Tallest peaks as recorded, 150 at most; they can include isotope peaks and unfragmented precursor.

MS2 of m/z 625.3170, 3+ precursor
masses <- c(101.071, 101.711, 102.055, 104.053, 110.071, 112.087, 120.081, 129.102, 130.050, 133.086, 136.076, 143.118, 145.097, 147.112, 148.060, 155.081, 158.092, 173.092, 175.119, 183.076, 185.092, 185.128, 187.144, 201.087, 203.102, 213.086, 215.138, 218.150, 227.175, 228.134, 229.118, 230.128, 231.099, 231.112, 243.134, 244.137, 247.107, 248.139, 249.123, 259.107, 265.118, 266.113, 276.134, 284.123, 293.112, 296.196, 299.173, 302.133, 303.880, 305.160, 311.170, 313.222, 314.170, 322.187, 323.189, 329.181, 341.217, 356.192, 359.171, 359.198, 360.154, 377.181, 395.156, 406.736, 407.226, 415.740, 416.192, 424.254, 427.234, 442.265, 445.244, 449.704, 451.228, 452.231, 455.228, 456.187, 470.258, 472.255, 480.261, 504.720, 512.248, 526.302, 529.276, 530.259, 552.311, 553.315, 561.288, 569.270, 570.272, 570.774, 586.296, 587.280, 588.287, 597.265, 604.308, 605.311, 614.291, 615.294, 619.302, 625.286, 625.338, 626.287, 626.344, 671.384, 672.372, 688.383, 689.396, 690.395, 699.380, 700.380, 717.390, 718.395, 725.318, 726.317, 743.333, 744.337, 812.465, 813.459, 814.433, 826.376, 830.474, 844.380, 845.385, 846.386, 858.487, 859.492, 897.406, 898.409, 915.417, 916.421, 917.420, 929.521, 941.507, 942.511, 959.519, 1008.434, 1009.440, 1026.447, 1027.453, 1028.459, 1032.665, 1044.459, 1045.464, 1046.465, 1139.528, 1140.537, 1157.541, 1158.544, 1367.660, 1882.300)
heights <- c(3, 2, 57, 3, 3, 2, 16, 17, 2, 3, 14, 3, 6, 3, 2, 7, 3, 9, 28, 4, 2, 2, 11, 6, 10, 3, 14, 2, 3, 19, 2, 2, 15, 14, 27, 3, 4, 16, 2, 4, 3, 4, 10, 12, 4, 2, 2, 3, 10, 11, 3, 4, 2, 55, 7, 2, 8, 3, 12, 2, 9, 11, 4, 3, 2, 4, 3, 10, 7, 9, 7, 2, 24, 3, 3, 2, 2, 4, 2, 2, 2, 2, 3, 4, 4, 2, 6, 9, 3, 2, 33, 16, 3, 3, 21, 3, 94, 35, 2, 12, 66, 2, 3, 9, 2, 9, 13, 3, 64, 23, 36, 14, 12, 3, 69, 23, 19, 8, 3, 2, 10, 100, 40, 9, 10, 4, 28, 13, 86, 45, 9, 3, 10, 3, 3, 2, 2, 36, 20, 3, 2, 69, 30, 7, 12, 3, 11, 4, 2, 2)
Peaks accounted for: 175.12 is y1; 322.19 is y2; 451.23 is y3; 614.29 is y4; 743.33 is y5; 844.38 is y6; 915.42 is y7; 1044.46 is y8; 1157.54 is y9; 276.13 is b2; 377.18 is b3; 604.31 is b6; 717.39 is b7; 830.47 is b8; 959.52 is b9; 158.09 is y1-NH3; 305.16 is y2-NH3; 597.27 is y4-NH3; 725.32 is y5-H2O; 826.38 is y6-H2O; 897.41 is y7-H2O; 449.70 is y7-NH3(2+); 1026.45 is y8-H2O; 1139.53 is y9-H2O; 259.11 is b2-NH3; 359.17 is b3-H2O; 360.15 is b3-NH3; 472.26 is b4-H2O; 529.28 is b5-H2O; 530.26 is b5-NH3; 586.30 is b6-H2O; 587.28 is b6-NH3; 699.38 is b7-H2O; 812.47 is b8-H2O; 941.51 is b9-H2O; 101.07 is a1; 248.14 is a2; 689.40 is a7; 145.10 is int(AT-CO); 155.08 is int(AT-H2O); 173.09 is int(AT); 183.08 is int(EA-H2O); 187.14 is int(TI-CO); 201.09 is int(EA); 203.10 is int(TE-CO); 213.09 is int(TE-H2O); 215.14 is int(TI); 227.18 is int(LL); 228.13 is int(IGG); 231.10 is int(TE); 231.11 is int(FT-H2O); 243.13 is int(LE); 249.12 is int(FT); 265.12 is int(EY-CO); 284.12 is int(EAT-H2O); 293.11 is int(EY); 302.13 is int(EAT); 314.17 is int(LEA); 329.18 is int(TIGG); 341.22 is int(IGGL); 102.06 is imm(E); 112.09 is imm(R-NH3); 120.08 is imm(F); 136.08 is imm(Y); 244.14 is int(LE) 13C; 323.19 is y2 13C; 452.23 is y3 13C; 588.29 is b6-NH3 13C; 605.31 is b6 13C; 615.29 is y4 13C; 690.40 is a7 13C; 700.38 is b7-H2O 13C; 718.40 is b7 13C; 726.32 is y5-H2O 13C; 744.34 is y5 13C; 845.39 is y6 13C; 846.39 is y6 13C2; 898.41 is y7-H2O 13C; 916.42 is y7 13C; 917.42 is y7 13C2; 942.51 is b9-H2O 13C; 1027.45 is y8-H2O 13C; 1028.46 is y8-H2O 13C2; 1045.46 is y8 13C; 1046.47 is y8 13C2; 1140.54 is y9-H2O 13C; 1158.54 is y9 13C
Top candidate: QFTIGGLLEATEYEFR - 99%
Modifications: none
Precursor mass error: +1.8 ppm
Intensity explained: 83%
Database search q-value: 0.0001
From protein: Titin (TTN, Q8WZ42)
Protein positions: 31416-31431
Species: Homo sapiens
Measured neutral mass: 1872.929 Da

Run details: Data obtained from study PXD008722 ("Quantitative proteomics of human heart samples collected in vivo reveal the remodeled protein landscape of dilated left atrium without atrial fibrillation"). Organism(s): Homo sapiens. Conditions of this sample: material: right atrium biopsy; clinical group: mitral valve regurgitation; fraction: 3. Protein digestion was performed with trypsin. MS instrument: Q Exactive | fragmentation: HCD.